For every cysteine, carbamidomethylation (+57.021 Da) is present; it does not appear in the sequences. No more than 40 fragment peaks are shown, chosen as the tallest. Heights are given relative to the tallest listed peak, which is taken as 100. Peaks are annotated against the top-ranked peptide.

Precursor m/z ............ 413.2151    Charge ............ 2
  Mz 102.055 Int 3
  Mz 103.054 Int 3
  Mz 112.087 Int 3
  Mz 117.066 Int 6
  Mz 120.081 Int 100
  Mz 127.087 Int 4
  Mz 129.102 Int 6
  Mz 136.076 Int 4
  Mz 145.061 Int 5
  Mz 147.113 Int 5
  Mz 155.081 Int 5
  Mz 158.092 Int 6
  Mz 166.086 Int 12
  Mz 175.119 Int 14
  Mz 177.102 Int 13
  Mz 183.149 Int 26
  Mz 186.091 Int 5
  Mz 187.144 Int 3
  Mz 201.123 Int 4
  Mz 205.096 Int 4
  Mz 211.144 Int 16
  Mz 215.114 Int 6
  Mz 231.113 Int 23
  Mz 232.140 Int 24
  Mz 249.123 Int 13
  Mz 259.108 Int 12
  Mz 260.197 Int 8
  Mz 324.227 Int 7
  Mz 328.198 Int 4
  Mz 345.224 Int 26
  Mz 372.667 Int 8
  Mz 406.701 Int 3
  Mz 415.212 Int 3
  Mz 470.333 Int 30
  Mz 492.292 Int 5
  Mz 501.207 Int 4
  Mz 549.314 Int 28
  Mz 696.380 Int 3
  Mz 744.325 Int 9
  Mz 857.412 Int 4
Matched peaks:
175.12 y1
232.14 y2
345.22 y3
492.29 y4
549.31 y5
696.38 y6
158.09 y1-NH3
215.11 y2-NH3
328.20 y3-NH3
259.11 b2-H2O
102.06 a1
249.12 a2
177.10 internal FG-CO
205.10 internal FG
112.09 imm(R-NH3)
120.08 imm(F)
Peptide candidates:
* EFGFIGR [0.99]
PTMs: none; Formula: C39H56N10O10; Monoisotopic mass: 824.4181 Da; Mass error: -3.0 ppm; Explained intensity: 56%; Bonds covered: 6 of 6; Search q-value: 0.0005; Taxon: Neurospora crassa

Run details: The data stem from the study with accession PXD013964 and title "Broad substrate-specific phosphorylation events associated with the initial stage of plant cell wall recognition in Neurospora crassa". Species of origin: Neurospora crassa. Sample details: strain: FGSC 2489; genotype: wild type; medium: Vogel's salts, pre-grown on 2% sucrose; treatment: glucomannodextrins; dose: 2 mM; time: 2 minute. Digested with trypsin. Instrument for these spectra: Q Exactive.